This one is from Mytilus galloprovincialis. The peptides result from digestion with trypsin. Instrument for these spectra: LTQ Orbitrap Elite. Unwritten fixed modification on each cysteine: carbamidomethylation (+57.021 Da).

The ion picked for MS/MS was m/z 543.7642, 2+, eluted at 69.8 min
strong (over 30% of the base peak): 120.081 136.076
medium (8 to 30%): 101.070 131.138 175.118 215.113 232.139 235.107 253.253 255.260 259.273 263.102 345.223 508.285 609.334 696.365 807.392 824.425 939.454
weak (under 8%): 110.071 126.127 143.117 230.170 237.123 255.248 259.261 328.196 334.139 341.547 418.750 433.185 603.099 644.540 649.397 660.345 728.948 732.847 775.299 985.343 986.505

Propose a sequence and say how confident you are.
FDQSTYLGR, probability 0.99

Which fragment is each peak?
{"imm Q": 101.070, "imm F": 120.081, "imm Y": 136.076, "y1": 175.118, "y2-NH3": 215.113, "y2": 232.139, "a2": 235.107, "b2": 263.102, "y3-NH3": 328.196, "y3": 345.223, "y4": 508.285, "y5": 609.334, "y6": 696.365, "y7-NH3": 807.392, "y7": 824.425, "y8": 939.454}

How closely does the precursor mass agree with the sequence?
-0.3 ppm, based on a calculated m/z of 543.7644.